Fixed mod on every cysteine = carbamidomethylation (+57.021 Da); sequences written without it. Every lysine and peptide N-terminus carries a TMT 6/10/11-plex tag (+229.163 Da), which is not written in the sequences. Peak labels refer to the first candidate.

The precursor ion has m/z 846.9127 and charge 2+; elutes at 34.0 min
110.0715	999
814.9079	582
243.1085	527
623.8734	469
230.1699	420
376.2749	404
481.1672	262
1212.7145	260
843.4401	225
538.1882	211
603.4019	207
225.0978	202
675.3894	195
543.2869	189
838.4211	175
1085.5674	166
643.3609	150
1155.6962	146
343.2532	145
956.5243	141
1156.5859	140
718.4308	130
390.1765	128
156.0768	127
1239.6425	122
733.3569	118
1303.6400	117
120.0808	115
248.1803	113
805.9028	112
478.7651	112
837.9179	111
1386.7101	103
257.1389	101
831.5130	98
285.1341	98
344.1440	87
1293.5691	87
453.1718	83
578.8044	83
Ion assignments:
ion	m/z
imm. H	110.0715
imm. F	120.0808
y(2)-H2O	225.0978
cleaved tag	230.1699
y(2)	243.1085
b(1)	343.2532
y(3)	390.1765
b(4)	643.3609
parent-CH4SO++	814.9079
b(6)	843.4401
b(7)	956.5243
b(8)	1085.5674
b(10)-CH4SO	1239.6425
b(10)	1303.6400
b(11)-CH4SO	1386.7101
Ranking:
1. IQGDAEIEAM[+15.9949]FHS, 99%
Modifications: oxidation on M10
Molecular formula: C70[13C]4H114N17[15N]O25S
Monoisotopic mass: 1691.8028 Da
Precursor error: +4.8 ppm
Intensity explained: 50%
Cleavages seen: 7 of 12
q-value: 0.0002
Protein: Uncharacterized protein (DQK91_20850, A0A6P1ZBG6)
Position in protein: 215-227
Protein's organism: Oceanidesulfovibrio marinus
Stretches of unproven order: Q2-D4, A5-E6, A9-M10, H12-S13

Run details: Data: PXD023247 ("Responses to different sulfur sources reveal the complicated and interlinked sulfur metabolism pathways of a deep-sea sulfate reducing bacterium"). The origin of the sample is Oceanidesulfovibrio marinus. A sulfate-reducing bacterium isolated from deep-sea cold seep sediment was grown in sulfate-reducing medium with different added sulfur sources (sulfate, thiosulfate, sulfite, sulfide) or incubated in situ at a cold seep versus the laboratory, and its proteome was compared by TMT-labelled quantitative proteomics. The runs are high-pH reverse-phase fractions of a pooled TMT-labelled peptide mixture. Sample conditions: run type: fraction series; strain: CS1; material: cells. Proteins were cut into peptides with trypsin. The instrument in this experiment was Q Exactive Plus; ions were fragmented by HCD.